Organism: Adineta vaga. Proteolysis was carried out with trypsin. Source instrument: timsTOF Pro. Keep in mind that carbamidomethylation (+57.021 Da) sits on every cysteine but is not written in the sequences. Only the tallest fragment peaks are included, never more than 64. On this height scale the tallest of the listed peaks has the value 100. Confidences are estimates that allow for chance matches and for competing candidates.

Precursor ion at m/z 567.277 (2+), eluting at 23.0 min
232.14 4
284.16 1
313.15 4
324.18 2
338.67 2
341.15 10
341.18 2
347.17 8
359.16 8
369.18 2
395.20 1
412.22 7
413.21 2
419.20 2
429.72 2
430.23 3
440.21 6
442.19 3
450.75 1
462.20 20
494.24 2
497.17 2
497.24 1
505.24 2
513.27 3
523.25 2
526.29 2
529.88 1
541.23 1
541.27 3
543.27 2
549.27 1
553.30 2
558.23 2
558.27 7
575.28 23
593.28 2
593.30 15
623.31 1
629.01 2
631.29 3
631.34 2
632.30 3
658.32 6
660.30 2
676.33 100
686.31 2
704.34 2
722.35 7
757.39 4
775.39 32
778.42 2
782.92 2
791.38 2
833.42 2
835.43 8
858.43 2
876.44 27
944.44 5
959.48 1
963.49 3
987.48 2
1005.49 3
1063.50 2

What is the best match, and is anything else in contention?
- AGETVTLDDGR, 99%

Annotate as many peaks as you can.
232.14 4 y2
284.16 1 unknown
313.15 4 unknown
324.18 2 unknown
338.67 2 y6(2+)
341.15 10 b4-H2O
341.18 2 unknown
347.17 8 y3
359.16 8 b4
369.18 2 unknown
395.20 1 unknown
412.22 7 unknown
413.21 2 unknown
419.20 2 unknown
429.72 2 y8-H2O(2+)
430.23 3 unknown
440.21 6 b5-H2O
442.19 3 unknown
450.75 1 unknown
462.20 20 y4
494.24 2 y9-H2O(2+)
497.17 2 unknown
497.24 1 unknown
505.24 2 unknown
513.27 3 unknown
523.25 2 unknown
526.29 2 unknown
529.88 1 unknown
541.23 1 unknown
541.27 3 b6-H2O
543.27 2 unknown
549.27 1 unknown
553.30 2 unknown
558.23 2 unknown
558.27 7 precursor-H2O(2+)
575.28 23 y5
593.28 2 unknown
593.30 15 unknown
623.31 1 unknown
629.01 2 unknown
631.29 3 unknown
631.34 2 unknown
632.30 3 unknown
658.32 6 unknown
660.30 2 unknown
676.33 100 y6
686.31 2 unknown
704.34 2 unknown
722.35 7 unknown
757.39 4 y7-H2O
775.39 32 y7
778.42 2 unknown
782.92 2 unknown
791.38 2 unknown
833.42 2 unknown
835.43 8 unknown
858.43 2 y8-H2O
876.44 27 y8
944.44 5 unknown
959.48 1 unknown
963.49 3 unknown
987.48 2 y9-H2O
1005.49 3 y9
1063.50 2 unknown

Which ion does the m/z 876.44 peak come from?
m/z 876.44 corresponds to y8, i.e. the last 8 residues (TVTLDDGR), charge 1+.

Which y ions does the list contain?
y2, y3, y4, y5, y6, y7, y8 and y9.